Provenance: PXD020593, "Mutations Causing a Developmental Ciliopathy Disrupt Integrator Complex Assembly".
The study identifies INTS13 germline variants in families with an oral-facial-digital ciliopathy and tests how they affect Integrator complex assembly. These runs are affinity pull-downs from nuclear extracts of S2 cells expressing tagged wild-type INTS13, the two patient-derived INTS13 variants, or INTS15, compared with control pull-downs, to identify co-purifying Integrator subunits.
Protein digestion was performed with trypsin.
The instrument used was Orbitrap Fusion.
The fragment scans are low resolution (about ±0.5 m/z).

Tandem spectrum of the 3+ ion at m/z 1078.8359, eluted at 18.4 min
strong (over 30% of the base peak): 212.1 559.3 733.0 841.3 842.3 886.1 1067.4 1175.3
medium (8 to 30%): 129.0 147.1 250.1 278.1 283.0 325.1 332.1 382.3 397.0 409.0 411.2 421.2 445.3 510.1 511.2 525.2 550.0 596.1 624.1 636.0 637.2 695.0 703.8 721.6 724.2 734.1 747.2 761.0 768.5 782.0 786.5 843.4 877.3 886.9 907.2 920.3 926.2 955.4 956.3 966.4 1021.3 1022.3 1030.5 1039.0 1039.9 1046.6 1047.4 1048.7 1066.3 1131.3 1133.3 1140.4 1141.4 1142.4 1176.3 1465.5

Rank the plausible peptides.
NYMMNQQHGAPNAQNAPNLGQNPGQNLGQK, 0.99

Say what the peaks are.
147.1 [y1]; 332.1 [y3]; 445.3 [y4]; 559.3 [y5]; 841.3 [y8]; 421.2 [y8^2]; 955.4 [y9]; 733.0 [y14^2]; 768.5 [y15^2]; 1030.5 [y20^2]; 1066.3 [y21^2]; 278.1 [b2]; 409.0 [b3]; 782.0 [b6]; 1175.3 [b10]; 886.1 [b16^2]; 129.0 [y1-H2O]; 636.0 [b5-H2O]; 1039.0 [b19-H2O^2]; 1067.4 [b20-H2O^2]; 250.1 [a2]; 1140.4 [y11 or b21^2]; 842.3 [y8 iso1]; 956.3 [y9 iso1]; 1176.3 [b10 iso1]